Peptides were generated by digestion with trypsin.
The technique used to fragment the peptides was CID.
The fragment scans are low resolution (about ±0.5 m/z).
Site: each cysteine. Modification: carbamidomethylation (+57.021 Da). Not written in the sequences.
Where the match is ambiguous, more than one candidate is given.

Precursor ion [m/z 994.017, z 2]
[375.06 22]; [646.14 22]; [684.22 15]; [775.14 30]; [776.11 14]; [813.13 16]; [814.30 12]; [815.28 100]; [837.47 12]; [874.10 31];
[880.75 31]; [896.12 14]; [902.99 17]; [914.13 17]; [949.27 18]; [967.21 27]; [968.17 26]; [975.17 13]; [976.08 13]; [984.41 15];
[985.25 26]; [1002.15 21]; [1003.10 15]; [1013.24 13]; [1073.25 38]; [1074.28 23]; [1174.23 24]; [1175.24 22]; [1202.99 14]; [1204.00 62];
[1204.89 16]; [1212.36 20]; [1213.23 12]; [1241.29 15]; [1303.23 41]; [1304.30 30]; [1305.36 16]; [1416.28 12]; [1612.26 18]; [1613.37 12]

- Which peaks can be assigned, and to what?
  y_3: 375.06
y_6: 646.14
b_6: 684.22
y_7: 775.14
y_7 M+1: 776.11
b_7: 813.13
y_15++: 837.47
y_8: 874.10
b_8-H2O: 896.12
b_8: 914.13
b_9-H2O: 967.21
y_9: 1002.15
y_9 M+1: 1003.10
y_10: 1073.25
y_10 M+1: 1074.28
y_11: 1174.23
y_11 M+1: 1175.24
b_11: 1212.36
b_11 M+1: 1213.23
y_12: 1303.23
y_12 M+1: 1304.30
y_13: 1416.28

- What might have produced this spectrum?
  SLIEQIETAQVEDGVLDK (very high, 99%)

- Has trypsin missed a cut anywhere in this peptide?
  Zero.